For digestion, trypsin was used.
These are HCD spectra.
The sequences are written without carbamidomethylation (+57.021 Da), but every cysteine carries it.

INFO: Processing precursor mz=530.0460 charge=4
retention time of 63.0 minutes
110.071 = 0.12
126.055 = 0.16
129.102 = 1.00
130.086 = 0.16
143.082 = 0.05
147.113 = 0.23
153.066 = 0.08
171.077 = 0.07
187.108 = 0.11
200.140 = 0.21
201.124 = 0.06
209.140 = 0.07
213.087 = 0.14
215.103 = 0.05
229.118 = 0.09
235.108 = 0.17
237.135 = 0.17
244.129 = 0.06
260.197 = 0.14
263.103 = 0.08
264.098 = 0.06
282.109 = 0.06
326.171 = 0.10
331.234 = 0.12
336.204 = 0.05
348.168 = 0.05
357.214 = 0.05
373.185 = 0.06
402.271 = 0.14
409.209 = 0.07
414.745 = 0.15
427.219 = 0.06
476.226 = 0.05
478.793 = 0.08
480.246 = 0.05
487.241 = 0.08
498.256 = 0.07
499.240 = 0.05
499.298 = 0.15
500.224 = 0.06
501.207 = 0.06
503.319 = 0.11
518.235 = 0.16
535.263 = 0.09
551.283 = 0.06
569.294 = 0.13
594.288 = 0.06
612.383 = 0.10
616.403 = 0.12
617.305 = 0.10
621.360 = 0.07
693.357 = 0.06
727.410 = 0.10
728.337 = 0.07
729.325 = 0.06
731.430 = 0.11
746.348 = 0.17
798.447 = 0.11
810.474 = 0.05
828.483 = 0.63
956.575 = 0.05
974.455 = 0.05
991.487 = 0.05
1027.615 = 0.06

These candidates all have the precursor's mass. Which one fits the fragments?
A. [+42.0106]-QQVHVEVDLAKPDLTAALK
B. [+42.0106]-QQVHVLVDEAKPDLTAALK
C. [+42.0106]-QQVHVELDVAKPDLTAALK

C; [+42.0106]-QQVHVELDVAKPDLTAALK. The b and y ions that match come to 14 for A, 14 for B and 16 for C.

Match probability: 99%
Interpreted peaks:
110.071,Imm-H
129.102,y1-H2O
130.086,y1-NH3
143.082,a1
147.113,y1
171.077,b1
187.108,int DV-CO
200.140,int AK
201.124,int VE-CO
209.140,int VH-CO
213.087,int PD
215.103,int DV
229.118,int VE
237.135,int VH
244.129,int TAA
260.197,y2
282.109,b2-NH3
326.171,int PDL
331.234,y3
336.204,int VHV
357.214,y7-H2O^2
373.185,b6-H2O^2
402.271,y4
414.745,y8^2
427.219,int PDLT
478.793,y9^2
487.241,b8-H2O^2
498.256,int PDLTA
503.319,y5
518.235,b4-NH3
535.263,b4
569.294,int PDLTAA
616.403,y6
617.305,b5-NH3
621.360,y12^2
731.430,y7
746.348,b6-NH3
810.474,y8-H2O
828.483,y8
956.575,y9
974.455,b8-NH3
991.487,b8
1027.615,y10